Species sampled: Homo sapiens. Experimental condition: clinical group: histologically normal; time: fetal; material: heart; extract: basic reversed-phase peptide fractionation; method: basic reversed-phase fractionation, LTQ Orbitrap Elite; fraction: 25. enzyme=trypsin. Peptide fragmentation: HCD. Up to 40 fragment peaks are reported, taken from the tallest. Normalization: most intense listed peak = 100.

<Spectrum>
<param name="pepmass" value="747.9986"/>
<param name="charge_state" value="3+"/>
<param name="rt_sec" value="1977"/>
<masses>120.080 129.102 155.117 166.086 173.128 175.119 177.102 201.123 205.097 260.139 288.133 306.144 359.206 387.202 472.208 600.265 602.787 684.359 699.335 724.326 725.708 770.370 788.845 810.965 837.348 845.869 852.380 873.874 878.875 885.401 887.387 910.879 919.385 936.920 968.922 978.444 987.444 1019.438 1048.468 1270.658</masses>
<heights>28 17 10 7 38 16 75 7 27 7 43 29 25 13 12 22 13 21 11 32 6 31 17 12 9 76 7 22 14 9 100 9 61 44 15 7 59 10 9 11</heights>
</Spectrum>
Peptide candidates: {"GFTVM[Oxidation]NENERYDAVQHC[Carbamidomethyl]R": "99%"}
Modified residues: oxidation on M5 and carbamidomethylation on C17
Molecular formula: C92H140N30O32S2
Precursor mass error: +2.2 ppm
Matched intensity: 83%
Bonds covered: 14 of 17
Protein: Choline-phosphate cytidylyltransferase A (PCYT1A, P49585)
Protein positions: 123-140
Organism: Homo sapiens
Observed mass: 2240.974 Da
Order taken from the database: G1-F2, N8-E9, H16-C17
Ions assigned: 120.080 (imm(F)), 173.128 (int TV-CO), 175.119 (y1), 177.102 (a2), 201.123 (int TV), 205.097 (b2), 288.133 (b3-H2O), 306.144 (b3), 387.202 (b4-H2O), 472.208 (y3), 600.265 (y4), 602.787 (y9++), 699.335 (y5), 724.326 (y11++), 770.370 (y6), 788.845 (y12++), 837.348 (y13-NH3++), 845.869 (y13++), 885.401 (y7), 887.387 (y14-CH4SO++), 910.879 (y14-NH3++), 919.385 (y14++), 936.920 (y15-CH4SO++), 968.922 (y15++), 987.444 (y16-CH4SO++), 1019.438 (y16++), 1048.468 (y8)